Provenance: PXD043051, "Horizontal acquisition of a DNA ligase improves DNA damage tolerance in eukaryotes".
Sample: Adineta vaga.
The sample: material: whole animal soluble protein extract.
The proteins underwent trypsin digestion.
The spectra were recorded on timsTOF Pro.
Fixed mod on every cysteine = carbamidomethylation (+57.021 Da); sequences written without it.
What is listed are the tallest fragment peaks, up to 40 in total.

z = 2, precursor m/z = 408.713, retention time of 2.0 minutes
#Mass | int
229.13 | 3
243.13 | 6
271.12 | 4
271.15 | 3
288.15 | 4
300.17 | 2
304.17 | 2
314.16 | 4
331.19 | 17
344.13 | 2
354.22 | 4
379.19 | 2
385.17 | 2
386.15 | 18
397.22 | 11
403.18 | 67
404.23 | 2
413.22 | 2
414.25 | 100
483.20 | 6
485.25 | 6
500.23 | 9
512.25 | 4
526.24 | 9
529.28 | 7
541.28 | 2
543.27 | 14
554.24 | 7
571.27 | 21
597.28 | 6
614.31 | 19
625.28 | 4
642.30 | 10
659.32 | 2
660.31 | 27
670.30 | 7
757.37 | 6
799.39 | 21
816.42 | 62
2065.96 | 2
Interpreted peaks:
| m/z | ion |
|---|---|
| 414.25 | y4 |
| 529.28 | y5 |
| 660.31 | y6 |
| 288.15 | b2 |
| 403.18 | b3 |
| 500.23 | b4 |
| 571.27 | b5 |
| 642.30 | b6 |
| 229.13 | y2-NH3 |
| 300.17 | y3-NH3 |
| 397.22 | y4-NH3 |
| 512.25 | y5-NH3 |
| 271.12 | b2-NH3 |
| 385.17 | b3-H2O |
| 386.15 | b3-NH3 |
| 483.20 | b4-NH3 |
| 554.24 | b5-NH3 |
| 625.28 | b6-NH3 |
| 543.27 | a5 |
| 614.31 | a6 |
| 816.42 | precursor |
| 344.13 | int(MDP) |
Likeliest peptide: RMDPAAR 99%
PTMs: none
Matched intensity: 80%
Bond coverage: 6 of 6
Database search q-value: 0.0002
Neutral mass: 815.411 Da